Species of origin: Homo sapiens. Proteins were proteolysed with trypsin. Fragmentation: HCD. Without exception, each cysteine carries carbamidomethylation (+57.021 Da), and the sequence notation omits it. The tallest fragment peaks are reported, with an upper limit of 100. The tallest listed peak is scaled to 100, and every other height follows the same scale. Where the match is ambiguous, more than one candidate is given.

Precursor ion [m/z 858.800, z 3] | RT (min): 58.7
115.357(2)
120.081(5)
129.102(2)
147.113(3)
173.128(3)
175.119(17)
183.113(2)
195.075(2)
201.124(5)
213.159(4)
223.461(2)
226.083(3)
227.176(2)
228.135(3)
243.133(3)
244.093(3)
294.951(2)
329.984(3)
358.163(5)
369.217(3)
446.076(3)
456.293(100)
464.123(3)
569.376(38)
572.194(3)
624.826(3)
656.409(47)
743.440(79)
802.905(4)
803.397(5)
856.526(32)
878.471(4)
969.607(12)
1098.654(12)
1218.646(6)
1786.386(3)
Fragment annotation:
y1: 175.119
y4: 456.293
y5: 569.376
y6: 656.409
y7: 743.440
y8: 856.526
y9: 969.607
y10: 1098.654
b2: 227.176
b14++: 802.905
internal LS-CO: 173.128
internal LS-H2O: 183.113
internal LS: 201.124
internal QV: 228.135
internal IE: 243.133
internal DIE: 358.163
internal SLPA: 369.217
Rank 1: ILSHNPETQQVDIEILSSLPALR at M+1 (0.35); ILSHNPETQ(+0.98)QVDIEILSSLPALR (0.15); ILSHNPETQQ(+0.98)VDIEILSSLPALR (0.15); ILSHN(+0.98)PETQQVDIEILSSLPALR (0.15)
Taxon: Homo sapiens
Precursor neutral mass: 2573.378 Da (M+1 peak)